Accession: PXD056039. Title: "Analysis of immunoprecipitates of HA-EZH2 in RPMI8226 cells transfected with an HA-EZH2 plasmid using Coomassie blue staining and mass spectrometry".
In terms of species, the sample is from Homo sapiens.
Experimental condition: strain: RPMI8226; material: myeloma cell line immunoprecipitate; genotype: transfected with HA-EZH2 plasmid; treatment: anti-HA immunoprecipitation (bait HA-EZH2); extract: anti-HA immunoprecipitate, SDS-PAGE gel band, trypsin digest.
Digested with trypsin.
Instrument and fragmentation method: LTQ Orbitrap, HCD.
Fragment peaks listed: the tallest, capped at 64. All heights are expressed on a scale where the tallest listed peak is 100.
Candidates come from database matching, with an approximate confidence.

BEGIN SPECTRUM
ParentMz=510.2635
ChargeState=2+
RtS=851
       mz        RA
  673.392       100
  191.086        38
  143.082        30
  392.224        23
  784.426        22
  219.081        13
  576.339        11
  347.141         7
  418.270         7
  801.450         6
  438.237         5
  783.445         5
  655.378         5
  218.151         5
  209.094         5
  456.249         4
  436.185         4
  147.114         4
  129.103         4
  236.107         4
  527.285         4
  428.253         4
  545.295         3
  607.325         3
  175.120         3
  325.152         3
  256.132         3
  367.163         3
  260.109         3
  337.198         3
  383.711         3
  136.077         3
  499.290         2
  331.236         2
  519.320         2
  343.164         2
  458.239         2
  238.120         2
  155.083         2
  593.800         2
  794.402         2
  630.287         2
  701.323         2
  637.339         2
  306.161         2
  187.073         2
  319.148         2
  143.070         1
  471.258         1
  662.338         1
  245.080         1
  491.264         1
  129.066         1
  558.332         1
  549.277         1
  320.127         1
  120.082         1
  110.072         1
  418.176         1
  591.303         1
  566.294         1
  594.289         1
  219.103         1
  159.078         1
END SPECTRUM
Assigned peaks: 129.10 -> y1-H2O, 147.11 -> y1, 155.08 -> internal PG, 159.08 -> internal GT, 191.09 -> a2, 218.15 -> y2, 219.08 -> b2, 238.12 -> internal PGT-H2O, 256.13 -> internal PGT, 260.11 -> internal MQ, 319.15 -> a3, 331.24 -> y3, 337.20 -> y7++, 343.16 -> internal PGTS, 347.14 -> b3, 392.22 -> y8-H2O++, 418.27 -> y4, 456.25 -> internal PGTSL, 458.24 -> y9-NH3++, 519.32 -> y5, 527.29 -> internal PGTSLA, 558.33 -> y6-H2O, 576.34 -> y6, 655.38 -> y7-H2O, 673.39 -> y7, 783.45 -> y8-H2O, 784.43 -> y8-NH3, 801.45 -> y8
Assignment: SMQPGTSLAK [99%]
Theoretical neutral mass: 1018.5117 Da
Mass error: +0.7 ppm
Bonds covered: 8 of 9